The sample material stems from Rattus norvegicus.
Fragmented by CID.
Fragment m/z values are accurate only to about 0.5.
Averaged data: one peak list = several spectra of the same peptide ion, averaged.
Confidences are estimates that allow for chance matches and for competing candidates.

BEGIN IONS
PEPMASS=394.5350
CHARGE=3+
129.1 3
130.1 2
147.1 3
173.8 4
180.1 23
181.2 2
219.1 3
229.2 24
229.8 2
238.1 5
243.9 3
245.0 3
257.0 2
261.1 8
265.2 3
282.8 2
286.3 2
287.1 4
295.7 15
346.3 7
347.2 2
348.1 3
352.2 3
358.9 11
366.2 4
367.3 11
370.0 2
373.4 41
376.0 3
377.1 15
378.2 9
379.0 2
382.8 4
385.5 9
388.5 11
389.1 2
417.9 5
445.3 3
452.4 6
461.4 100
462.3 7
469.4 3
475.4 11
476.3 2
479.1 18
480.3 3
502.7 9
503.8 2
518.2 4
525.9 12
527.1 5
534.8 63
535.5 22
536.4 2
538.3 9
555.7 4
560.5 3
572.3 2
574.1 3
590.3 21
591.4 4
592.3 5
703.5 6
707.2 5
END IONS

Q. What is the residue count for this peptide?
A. 10 residues in total.

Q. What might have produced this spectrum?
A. IM(ox)SMIDEAKK
Chance of being right: 0.99

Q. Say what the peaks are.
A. 147.1: y1+, 261.1: b2+, 295.7: y5++, 346.3: y3+, 348.1: b3+, 388.5: precursor-H2O+++, 461.4: y8++, 475.4: y4+, 476.3: y4+ isotope, 479.1: b4+, 480.3: b4+ isotope, 525.9: y9-H2O++, 534.8: y9++, 590.3: y5+, 591.4: y5+ isotope, 592.3: b5+, 703.5: y6+, 707.2: b6+

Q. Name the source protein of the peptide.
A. Apolipoprotein A-I (Apoa1, P04639), residues 246 to 255.

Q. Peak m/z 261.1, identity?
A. The ion b2+ accounts for m/z 261.1: the first 2 residues (IM), charge 1+.

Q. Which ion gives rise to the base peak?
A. For m/z 461.4, the assignment is y8++: the last 8 residues (SMIDEAKK), charge 2+.